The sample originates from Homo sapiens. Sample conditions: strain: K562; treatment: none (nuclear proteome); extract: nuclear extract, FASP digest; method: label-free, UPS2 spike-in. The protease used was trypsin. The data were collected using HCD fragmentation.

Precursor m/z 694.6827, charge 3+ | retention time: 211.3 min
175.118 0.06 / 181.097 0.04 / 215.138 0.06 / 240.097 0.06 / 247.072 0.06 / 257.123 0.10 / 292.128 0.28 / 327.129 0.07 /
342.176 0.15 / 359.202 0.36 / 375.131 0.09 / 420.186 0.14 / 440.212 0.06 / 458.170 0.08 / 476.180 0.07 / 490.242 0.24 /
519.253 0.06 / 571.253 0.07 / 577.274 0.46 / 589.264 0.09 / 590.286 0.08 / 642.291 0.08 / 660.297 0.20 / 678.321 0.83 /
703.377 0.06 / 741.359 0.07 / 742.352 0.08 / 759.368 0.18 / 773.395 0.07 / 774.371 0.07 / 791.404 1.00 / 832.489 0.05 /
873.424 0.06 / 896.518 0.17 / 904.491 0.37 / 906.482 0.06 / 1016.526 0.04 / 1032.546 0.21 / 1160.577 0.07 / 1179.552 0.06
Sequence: MDQTLAVYQQILTSMPSR
Reliability: near certain
Could also be: n/a
Mods: none
Formula: C89H148N24O29S2
Theoretical neutral mass: 2081.0285 Da
Explained intensity: 85%
Peak identities: y7 (791.404); y6 (678.321); y5 (577.274); y8 (904.491); y3 (359.202); internal YQ (292.128); y4 (490.242); y9 (1032.546); b6 (660.297); b7 (759.368); y3-NH3 (342.176); internal YQQ (420.186); internal QQ (257.123); b5 (589.264); b3 (375.131); b4-H2O (458.170); b6-H2O (642.291); y7-H2O (773.395); b4 (476.180); b5-H2O (571.253); b7-H2O (741.359); y7-NH3 (774.371); y1 (175.118); internal TL (215.138); b2 (247.072); internal VYQQ (519.253)